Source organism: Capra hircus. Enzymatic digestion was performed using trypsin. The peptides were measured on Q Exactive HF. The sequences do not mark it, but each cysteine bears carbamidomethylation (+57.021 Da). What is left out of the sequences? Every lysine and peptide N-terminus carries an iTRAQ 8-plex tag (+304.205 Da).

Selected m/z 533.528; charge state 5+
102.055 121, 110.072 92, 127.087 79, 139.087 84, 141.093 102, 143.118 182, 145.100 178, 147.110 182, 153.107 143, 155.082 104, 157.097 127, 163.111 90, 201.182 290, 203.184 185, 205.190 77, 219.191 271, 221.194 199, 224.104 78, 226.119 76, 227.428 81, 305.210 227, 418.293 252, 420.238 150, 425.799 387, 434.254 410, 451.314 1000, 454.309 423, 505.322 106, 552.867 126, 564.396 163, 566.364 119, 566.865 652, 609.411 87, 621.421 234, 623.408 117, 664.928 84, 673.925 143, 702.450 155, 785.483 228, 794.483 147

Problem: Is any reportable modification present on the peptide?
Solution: Negative.

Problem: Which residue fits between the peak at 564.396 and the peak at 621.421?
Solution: The distance between the peaks is 57.025, which fits the residue mass of glycine (G), 57.021.

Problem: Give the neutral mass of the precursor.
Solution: 2662.604 Da = 5 × (m/z − 1.00728).

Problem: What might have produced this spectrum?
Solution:
* LKGPQITGPSVEGGLGLK	confident

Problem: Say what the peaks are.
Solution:
  102.06 imm. E
  127.09 int GP-CO
  155.08 int GP
  226.12 int PQ
  305.21 intact tag
  418.29 b1
  425.80 b2^2+
  451.31 y1
  454.31 b3^2+
  564.40 y2
  566.87 b5^2+
  621.42 y3
  623.41 b6^2+
  664.93 b7-H2O^2+
  673.93 b7^2+
  702.45 b8^2+
  785.48 b10-H2O^2+
  794.48 b10^2+

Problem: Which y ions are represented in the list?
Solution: y1, y2 and y3.